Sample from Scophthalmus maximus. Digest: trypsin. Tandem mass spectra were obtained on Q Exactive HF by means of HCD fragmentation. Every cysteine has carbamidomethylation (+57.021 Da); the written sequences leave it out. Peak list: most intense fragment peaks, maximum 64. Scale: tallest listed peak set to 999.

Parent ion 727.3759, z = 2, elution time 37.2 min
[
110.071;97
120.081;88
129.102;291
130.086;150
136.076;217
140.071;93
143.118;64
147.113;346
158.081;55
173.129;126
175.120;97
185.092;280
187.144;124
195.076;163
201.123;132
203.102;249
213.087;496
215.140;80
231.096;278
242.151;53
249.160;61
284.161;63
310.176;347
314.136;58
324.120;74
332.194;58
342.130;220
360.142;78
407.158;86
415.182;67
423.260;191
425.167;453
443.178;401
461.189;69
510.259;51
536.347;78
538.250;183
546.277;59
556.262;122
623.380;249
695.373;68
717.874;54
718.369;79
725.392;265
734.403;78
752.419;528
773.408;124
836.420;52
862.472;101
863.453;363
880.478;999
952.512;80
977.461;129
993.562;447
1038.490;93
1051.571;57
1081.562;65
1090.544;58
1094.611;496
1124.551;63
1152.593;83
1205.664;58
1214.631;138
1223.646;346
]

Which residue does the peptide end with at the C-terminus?
Lysine, K.

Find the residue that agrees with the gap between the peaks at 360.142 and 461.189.
A gap of 101.047 fits threonine (T), residue mass 101.048.

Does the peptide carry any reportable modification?
No, there is none to report.

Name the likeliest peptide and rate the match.
ETETLQESLLYK
Reliability: very strong

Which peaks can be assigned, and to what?
129.102 [y1-H2O], 130.086 [y1-NH3], 136.076 [imm(Y)], 147.113 [y1], 173.129 [internal SL-CO], 187.144 [internal TL-CO], 201.123 [internal SL], 203.102 [a2], 213.087 [b2-H2O], 215.140 [internal TL], 231.096 [b2], 242.151 [internal LQ], 310.176 [y2], 342.130 [b3-H2O], 360.142 [b3], 423.260 [y3], 443.178 [b4-H2O], 461.189 [b4], 536.347 [y4], 556.262 [b5-H2O], 623.380 [y5], 718.369 [parent-H2O++], 734.403 [y6-H2O], 752.419 [y6], 862.472 [y7-H2O], 863.453 [y7-NH3], 880.478 [y7], 993.562 [y8], 1094.611 [y9], 1223.646 [y10]